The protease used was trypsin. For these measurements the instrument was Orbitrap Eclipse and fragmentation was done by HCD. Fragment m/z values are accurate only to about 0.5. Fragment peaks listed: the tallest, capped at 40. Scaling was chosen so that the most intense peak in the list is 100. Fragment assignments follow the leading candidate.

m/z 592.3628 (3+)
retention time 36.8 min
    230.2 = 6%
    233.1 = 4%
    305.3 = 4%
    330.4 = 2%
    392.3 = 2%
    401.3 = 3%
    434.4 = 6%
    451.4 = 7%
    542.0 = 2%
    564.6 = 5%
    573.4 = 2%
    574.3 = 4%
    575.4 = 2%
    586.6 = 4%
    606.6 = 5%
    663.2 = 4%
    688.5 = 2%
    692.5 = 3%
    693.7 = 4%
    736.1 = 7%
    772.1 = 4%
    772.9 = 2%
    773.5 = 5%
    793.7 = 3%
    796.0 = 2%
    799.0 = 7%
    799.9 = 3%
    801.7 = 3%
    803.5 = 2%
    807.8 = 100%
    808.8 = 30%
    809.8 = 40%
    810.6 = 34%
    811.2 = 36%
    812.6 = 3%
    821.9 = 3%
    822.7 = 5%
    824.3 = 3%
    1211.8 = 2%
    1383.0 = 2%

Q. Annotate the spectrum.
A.
392.3 → b1
434.4 → y1-NH3
451.4 → y1
542.0 → b4(2+)
564.6 → y2
586.6 → parent-H2O(3+)
606.6 → b5(2+)
663.2 → b6(2+)
692.5 → y6(2+)
693.7 → y3
807.8 → b2-NH3
808.8 → b2-NH3 13C
822.7 → y4
1211.8 → b5

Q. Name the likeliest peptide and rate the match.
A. [+304.2071]-SK[+304.2071]EEELK[+304.2071] (prob. 0.99)